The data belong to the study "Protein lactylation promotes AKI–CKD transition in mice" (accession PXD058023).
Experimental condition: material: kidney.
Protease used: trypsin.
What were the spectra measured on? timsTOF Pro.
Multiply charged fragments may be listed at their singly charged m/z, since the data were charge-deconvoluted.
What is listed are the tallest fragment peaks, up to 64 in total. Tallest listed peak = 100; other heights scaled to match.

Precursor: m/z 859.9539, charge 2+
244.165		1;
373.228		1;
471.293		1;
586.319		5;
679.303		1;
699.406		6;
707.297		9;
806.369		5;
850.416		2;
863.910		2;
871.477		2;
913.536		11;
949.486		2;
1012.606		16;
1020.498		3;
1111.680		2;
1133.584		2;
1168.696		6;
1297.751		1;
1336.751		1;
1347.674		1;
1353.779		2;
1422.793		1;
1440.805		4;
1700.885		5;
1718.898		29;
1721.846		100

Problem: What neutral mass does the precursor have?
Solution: That works out to 1717.893 Da: (m/z − 1.00728) × 2.

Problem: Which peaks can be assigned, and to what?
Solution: 244.165 = y2, 471.293 = y4, 586.319 = y5, 699.406 = y6, 913.536 = y7, 1012.606 = y8, 1111.680 = y9, 1168.696 = y10, 1353.779 = y12, 1440.805 = y13, 707.297 = b7, 806.369 = b8, 1020.498 = b9, 1133.584 = b10, 1347.674 = b12, 1336.751 = y12-NH3, 1422.793 = y13-H2O, 679.303 = a7, 1718.898 = prec

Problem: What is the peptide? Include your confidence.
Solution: DYSGQGVVK(+86.04)LDVQPK
Confidence in the match: probable, 90%

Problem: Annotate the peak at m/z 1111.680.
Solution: Peak m/z 1111.680 -> y9: the last 9 residues (VVKLDVQPK), charge 1+.

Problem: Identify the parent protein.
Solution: WD repeat-containing protein 1 (Wdr1, O88342), residues 397 to 411.

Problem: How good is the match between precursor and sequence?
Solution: The error is +2.7 ppm relative to the theoretical m/z of 859.9516.